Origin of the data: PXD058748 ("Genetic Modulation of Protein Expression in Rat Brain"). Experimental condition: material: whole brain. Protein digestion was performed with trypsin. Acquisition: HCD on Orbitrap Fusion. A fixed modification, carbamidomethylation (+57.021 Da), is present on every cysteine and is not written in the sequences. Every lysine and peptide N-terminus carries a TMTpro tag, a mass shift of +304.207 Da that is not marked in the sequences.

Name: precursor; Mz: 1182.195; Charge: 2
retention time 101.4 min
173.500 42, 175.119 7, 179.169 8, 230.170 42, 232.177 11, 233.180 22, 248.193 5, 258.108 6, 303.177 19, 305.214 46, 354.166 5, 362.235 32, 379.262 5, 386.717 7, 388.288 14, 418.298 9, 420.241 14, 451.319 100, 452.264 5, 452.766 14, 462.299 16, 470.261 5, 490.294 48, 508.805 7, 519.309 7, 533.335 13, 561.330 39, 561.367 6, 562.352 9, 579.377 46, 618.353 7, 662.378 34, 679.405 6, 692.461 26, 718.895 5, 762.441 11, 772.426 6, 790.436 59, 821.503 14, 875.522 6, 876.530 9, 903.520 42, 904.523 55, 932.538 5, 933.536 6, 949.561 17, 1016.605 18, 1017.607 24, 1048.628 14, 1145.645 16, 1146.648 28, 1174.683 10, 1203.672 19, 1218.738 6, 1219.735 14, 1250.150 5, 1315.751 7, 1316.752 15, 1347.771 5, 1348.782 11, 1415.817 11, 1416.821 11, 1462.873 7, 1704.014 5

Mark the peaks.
{"258.108": "QE internal", "305.214": "whole tag", "362.235": "b1+", "451.319": "y1+", "462.299": "a2+", "470.261": "LVQE internal", "490.294": "b2+", "533.335": "a3+", "561.330": "b3+", "561.367": "y2-H2O+", "562.352": "y2-NH3+", "579.377": "y2+", "662.378": "b4+", "692.461": "y3+", "762.441": "a5+", "772.426": "b5-H2O+", "790.436": "b5+", "821.503": "y4+", "875.522": "a6+", "903.520": "b6+", "932.538": "y5-NH3+", "949.561": "y5+", "1016.605": "b7+", "1048.628": "y6+", "1145.645": "b8+", "1218.738": "y8+", "1315.751": "b10+", "1347.771": "y9+"}

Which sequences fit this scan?
#1 GQATQLLEGLVQELQK, probability 99%

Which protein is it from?
Signal transducer and activator of transcription 5A (Stat5a, Q62771), residues 55 to 70.